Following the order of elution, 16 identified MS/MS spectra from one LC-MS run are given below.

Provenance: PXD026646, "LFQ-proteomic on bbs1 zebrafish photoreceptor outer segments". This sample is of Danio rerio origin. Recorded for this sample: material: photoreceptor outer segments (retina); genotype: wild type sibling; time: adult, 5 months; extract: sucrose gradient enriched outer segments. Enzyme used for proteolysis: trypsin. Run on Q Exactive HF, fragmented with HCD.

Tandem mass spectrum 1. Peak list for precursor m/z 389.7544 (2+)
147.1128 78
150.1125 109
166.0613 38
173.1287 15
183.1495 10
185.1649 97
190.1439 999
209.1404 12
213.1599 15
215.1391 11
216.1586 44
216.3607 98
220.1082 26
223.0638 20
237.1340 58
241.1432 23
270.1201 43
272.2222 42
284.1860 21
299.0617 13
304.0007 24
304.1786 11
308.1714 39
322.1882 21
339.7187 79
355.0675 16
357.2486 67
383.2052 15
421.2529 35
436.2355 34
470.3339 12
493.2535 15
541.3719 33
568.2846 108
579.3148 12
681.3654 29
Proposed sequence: VHAIPLK at M+1
ID confidence: 98%
What each peak is: 147.1128 is y1, 357.2486 is y3, 470.3339 is y4, 541.3719 is y5, 339.7187 is y6^2, 237.1340 is b2, 308.1714 is b3, 421.2529 is b4, 209.1404 is a2

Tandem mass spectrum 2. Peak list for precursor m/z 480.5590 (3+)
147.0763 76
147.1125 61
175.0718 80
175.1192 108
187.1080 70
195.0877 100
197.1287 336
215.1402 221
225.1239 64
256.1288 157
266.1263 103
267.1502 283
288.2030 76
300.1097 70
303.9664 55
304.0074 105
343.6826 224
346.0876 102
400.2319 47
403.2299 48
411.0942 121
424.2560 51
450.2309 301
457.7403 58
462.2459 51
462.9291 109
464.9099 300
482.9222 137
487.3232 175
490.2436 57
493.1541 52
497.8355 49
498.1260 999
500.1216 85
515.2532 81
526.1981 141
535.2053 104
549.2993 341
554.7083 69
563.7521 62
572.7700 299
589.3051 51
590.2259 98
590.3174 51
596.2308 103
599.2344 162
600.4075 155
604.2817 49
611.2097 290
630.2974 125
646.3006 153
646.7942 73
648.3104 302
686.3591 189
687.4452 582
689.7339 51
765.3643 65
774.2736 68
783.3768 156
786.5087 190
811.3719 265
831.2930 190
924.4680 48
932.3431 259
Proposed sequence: FFDDDLHVSTSR at M+1
ID confidence: 99%
What each peak is: 175.1192 is y1, 450.2309 is y4, 549.2993 is y5, 686.3591 is y6, 343.6826 is y6^2, 457.7403 is y8^2, 515.2532 is y9^2, 572.7700 is y10^2, 646.3006 is y11^2, 267.1502 is a2, 346.0876 is internal-DDD, 493.1541 is internal-FDDD

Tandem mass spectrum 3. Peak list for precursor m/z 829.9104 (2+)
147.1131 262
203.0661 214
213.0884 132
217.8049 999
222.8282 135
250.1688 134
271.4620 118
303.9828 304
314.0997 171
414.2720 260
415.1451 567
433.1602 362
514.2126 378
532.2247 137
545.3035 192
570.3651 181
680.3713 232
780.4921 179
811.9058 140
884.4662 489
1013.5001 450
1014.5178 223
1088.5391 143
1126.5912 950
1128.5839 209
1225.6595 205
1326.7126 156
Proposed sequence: DSETVLEGFHEGPLK at M+1
ID confidence: 99%
What each peak is: 147.1131 is y1, 414.2720 is y4, 680.3713 is y6, 884.4662 is y8, 1013.5001 is y9, 1126.5912 is y10, 1225.6595 is y11, 1326.7126 is y12, 203.0661 is b2, 433.1602 is b4, 532.2247 is b5, 314.0997 is b3-H2O, 415.1451 is b4-H2O, 514.2126 is b5-H2O

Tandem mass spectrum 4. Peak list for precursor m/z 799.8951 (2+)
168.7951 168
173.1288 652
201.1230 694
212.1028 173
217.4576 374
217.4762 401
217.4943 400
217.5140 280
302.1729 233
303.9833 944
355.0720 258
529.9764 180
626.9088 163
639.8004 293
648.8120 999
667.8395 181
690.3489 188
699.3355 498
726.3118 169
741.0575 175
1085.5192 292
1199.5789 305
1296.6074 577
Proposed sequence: SITPNTSDVFELM[Oxidation]K at M+1
ID confidence: 85%
Other candidates: none of these (confidence 15%)
What each peak is: 1085.5192 is y9, 1199.5789 is y10, 1296.6074 is y11, 648.8120 is y11^2, 699.3355 is y12^2, 201.1230 is b2, 302.1729 is b3, 639.8004 is y11-H2O^2, 173.1288 is a2, 212.1028 is internal-PN

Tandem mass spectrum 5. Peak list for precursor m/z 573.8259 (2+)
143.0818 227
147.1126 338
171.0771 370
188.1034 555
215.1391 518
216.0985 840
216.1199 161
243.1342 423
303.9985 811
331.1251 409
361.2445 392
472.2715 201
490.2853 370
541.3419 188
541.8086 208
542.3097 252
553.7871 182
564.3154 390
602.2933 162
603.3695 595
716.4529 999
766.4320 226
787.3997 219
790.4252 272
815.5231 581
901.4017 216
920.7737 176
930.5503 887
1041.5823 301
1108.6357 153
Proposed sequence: NTDVLLETLK at M+1
ID confidence: 99%
What each peak is: 147.1126 is y1, 361.2445 is y3, 490.2853 is y4, 603.3695 is y5, 716.4529 is y6, 815.5231 is y7, 930.5503 is y8, 216.0985 is b2, 331.1251 is b3, 472.2715 is y4-H2O, 188.1034 is a2, 564.3154 is p-H2O^2, 215.1391 is internal-TL, 243.1342 is internal-LE

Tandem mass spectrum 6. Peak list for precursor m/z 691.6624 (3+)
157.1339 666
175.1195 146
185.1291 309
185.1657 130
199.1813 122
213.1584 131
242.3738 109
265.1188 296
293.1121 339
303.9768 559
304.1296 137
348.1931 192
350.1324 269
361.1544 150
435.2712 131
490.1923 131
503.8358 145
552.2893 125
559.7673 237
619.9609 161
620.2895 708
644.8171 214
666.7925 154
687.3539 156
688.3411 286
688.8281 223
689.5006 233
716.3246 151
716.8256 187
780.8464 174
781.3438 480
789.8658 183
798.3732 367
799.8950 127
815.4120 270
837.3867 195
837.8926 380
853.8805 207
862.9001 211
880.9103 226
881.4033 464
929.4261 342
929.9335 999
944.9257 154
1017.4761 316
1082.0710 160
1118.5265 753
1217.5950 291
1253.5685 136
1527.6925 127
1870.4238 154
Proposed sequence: ALYEGYSAVTSDGAHDFLR at M+1
ID confidence: 99%
What each peak is: 175.1195 is y1, 435.2712 is y3, 687.3539 is y5, 815.4120 is y7, 1017.4761 is y9, 1118.5265 is y10, 559.7673 is y10^2, 1217.5950 is y11, 644.8171 is y12^2, 688.3411 is y13^2, 798.3732 is y15^2, 862.9001 is y16^2, 185.1291 is b2, 348.1931 is b3, 789.8658 is y15-NH3^2, 837.3867 is b8-H2O, 157.1339 is a2

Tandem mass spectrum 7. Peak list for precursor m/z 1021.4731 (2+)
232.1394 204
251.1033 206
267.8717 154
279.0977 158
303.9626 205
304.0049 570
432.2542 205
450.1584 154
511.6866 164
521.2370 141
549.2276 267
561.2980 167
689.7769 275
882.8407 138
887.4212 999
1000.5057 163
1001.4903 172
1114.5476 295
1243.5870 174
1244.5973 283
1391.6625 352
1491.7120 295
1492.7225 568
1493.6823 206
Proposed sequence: DYGNVTFENLPNDESIGR at M+2
ID confidence: 99%
What each peak is: 232.1394 is y2, 432.2542 is y4, 561.2980 is y5, 887.4212 is y8, 1000.5057 is y9, 1114.5476 is y10, 1243.5870 is y11, 1491.7120 is y13, 279.0977 is b2, 450.1584 is b4, 549.2276 is b5, 251.1033 is a2, 521.2370 is a5, 1244.5973 is y11 M+1, 1492.7225 is y13 M+1

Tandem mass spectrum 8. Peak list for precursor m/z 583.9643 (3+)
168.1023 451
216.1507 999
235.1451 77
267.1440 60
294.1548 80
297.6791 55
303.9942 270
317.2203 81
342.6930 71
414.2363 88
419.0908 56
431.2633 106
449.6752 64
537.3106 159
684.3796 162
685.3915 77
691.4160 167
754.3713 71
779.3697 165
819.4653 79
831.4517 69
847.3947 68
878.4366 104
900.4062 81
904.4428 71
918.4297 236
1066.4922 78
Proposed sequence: EIDRFDAAFFGVHPK at M+1
ID confidence: 90%
What each peak is: 537.3106 is y5, 684.3796 is y6, 342.6930 is y6^2, 831.4517 is y7, 847.3947 is b7, 918.4297 is b8, 900.4062 is b8-H2O, 294.1548 is internal-GVH

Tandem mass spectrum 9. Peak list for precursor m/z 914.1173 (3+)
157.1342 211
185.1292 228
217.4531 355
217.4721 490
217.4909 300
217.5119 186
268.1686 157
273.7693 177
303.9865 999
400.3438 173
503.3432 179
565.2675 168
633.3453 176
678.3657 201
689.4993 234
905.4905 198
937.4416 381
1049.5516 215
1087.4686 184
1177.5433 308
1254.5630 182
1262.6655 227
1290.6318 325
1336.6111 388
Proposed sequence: IAYSDEVRNELLGDDGSSSETQLIK at M+1
ID confidence: 90%
What each peak is: 905.4905 is y8, 1049.5516 is y10, 1336.6111 is y13, 185.1292 is b2, 1177.5433 is b10, 1290.6318 is b11, 157.1342 is a2

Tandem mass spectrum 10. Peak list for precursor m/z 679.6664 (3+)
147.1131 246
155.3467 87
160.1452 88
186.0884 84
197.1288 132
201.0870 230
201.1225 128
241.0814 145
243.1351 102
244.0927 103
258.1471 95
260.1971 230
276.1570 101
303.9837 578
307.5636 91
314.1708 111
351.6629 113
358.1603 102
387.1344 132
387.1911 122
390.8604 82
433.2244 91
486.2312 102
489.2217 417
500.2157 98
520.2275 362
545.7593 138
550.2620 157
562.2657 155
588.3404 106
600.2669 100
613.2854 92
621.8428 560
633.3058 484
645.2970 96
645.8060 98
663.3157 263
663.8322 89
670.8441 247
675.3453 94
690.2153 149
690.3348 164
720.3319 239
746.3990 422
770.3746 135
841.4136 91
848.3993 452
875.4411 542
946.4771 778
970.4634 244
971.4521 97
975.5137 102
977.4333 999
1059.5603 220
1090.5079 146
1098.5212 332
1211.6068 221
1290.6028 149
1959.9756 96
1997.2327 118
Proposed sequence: RFEETGQELAELLDEEK at M+1
ID confidence: 99%
What each peak is: 147.1131 is y1, 276.1570 is y2, 520.2275 is y4, 633.3058 is y5, 746.3990 is y6, 875.4411 is y7, 946.4771 is y8, 1059.5603 is y9, 433.2244 is b3, 562.2657 is b4, 663.3157 is b5, 720.3319 is b6, 848.3993 is b7, 977.4333 is b8, 489.2217 is b8^2, 1090.5079 is b9, 545.7593 is b9^2, 1290.6028 is b11, 645.8060 is b11^2, 258.1471 is y2-H2O, 387.1911 is y3-H2O, 645.2970 is b5-H2O, 351.6629 is b6-H2O^2, 186.0884 is internal-GQ, 201.0870 is internal-AE, 243.1351 is internal-EL, 314.1708 is internal-ELA, 358.1603 is internal-LDE

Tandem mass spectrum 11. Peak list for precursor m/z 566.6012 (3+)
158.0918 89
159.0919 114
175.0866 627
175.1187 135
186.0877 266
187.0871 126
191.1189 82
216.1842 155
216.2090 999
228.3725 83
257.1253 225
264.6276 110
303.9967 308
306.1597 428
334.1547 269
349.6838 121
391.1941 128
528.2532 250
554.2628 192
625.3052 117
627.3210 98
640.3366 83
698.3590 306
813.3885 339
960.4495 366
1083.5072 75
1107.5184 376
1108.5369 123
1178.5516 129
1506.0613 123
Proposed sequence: FWNAAFFDAVHSER at M+1
ID confidence: 99%
What each peak is: 175.1187 is y1, 391.1941 is y3, 528.2532 is y4, 264.6276 is y4^2, 627.3210 is y5, 698.3590 is y6, 349.6838 is y6^2, 813.3885 is y7, 960.4495 is y8, 1107.5184 is y9, 554.2628 is y9^2, 1178.5516 is y10, 625.3052 is y11^2, 334.1547 is b2, 158.0918 is y1-NH3, 306.1597 is a2, 186.0877 is internal-NA, 257.1253 is internal-NAA, 159.0919 is W immonium

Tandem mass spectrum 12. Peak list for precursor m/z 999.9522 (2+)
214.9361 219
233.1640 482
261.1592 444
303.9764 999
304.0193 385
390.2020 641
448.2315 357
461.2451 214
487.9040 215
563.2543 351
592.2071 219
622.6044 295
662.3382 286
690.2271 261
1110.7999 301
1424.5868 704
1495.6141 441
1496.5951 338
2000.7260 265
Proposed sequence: FLELAC[Carbamidomethyl]DTQEEVDSWR at M+1
ID confidence: 90%
What each peak is: 448.2315 is y3, 563.2543 is y4, 662.3382 is y5, 1424.5868 is y11, 1495.6141 is y12, 261.1592 is b2, 390.2020 is b3, 233.1640 is a2

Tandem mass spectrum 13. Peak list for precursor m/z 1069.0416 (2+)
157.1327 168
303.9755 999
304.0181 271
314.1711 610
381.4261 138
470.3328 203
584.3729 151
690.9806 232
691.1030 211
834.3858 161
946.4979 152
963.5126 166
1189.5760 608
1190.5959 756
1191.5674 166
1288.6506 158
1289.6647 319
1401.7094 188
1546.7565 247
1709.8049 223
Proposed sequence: AIEIYEQVGSNTMDNPLLK at M+2
ID confidence: 90%
What each peak is: 470.3328 is y4, 584.3729 is y5, 1189.5760 is y11, 1288.6506 is y12, 314.1711 is b3, 946.4979 is b8, 157.1327 is a2, 1289.6647 is y12 M+1

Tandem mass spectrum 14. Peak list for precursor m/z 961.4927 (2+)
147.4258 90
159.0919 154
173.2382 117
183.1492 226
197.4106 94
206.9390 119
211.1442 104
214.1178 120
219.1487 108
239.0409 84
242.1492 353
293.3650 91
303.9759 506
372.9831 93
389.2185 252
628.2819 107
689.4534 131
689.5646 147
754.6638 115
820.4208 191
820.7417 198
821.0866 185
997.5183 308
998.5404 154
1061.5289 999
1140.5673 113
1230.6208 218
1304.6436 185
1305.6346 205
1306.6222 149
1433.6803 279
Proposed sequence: LQFVESGVPEALSEM[Oxidation]IR at M+1
ID confidence: 90%
What each peak is: 1061.5289 is y9, 1304.6436 is y12, 1433.6803 is y13, 242.1492 is b2, 389.2185 is b3, 1140.5673 is b11-NH3

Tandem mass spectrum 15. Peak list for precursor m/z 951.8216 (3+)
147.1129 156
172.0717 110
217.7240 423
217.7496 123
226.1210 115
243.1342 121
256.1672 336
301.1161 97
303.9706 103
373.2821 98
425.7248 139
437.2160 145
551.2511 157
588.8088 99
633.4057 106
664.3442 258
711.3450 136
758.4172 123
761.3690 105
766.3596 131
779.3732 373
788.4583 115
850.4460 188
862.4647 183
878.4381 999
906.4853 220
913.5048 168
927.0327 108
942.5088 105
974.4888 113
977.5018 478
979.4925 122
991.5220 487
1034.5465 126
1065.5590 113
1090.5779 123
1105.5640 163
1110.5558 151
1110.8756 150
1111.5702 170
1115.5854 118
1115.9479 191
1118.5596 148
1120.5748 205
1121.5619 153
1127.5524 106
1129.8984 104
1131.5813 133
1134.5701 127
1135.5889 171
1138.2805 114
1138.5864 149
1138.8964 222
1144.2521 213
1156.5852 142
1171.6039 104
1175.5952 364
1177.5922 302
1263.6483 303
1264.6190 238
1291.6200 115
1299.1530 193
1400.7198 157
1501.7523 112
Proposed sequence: AALAGGTTMIIDHVTPQPGDGLLEAFEK at M+1
ID confidence: 90%
What each peak is: 147.1129 is y1, 906.4853 is y8, 1175.5952 is y11, 1400.7198 is y13, 1501.7523 is y14, 1105.5640 is y20^2, 1263.6483 is y24^2, 1299.1530 is y25^2, 256.1672 is b3, 1115.5854 is b12, 974.4888 is y18-H2O^2, 1171.6039 is b24-NH3^2

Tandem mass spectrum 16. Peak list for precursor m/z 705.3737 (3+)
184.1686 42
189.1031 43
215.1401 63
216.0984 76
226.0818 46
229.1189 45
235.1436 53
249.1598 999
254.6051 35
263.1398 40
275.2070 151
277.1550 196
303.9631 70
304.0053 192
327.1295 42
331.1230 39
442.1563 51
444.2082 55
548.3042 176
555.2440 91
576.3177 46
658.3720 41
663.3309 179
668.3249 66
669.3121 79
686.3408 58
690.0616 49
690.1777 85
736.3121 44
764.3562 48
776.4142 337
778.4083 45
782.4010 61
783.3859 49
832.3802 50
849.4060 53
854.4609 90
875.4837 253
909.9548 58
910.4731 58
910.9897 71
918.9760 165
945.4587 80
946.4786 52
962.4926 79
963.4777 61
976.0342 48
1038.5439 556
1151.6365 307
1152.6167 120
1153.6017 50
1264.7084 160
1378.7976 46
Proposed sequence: YLENTDLLIYVIDSADKK at M+1
ID confidence: 99%
What each peak is: 275.2070 is y2, 548.3042 is y5, 663.3309 is y6, 776.4142 is y7, 875.4837 is y8, 1038.5439 is y9, 1151.6365 is y10, 576.3177 is y10^2, 1264.7084 is y11, 854.4609 is y15^2, 918.9760 is y16^2, 277.1550 is b2, 736.3121 is b6, 849.4060 is b7, 962.4926 is b8, 910.4731 is y16-NH3^2, 832.3802 is b7-NH3, 945.4587 is b8-NH3, 249.1598 is a2, 216.0984 is internal-NT, 229.1189 is internal-DL, 235.1436 is internal-YV-CO, 263.1398 is internal-YV, 331.1230 is internal-NTD, 444.2082 is internal-NTDL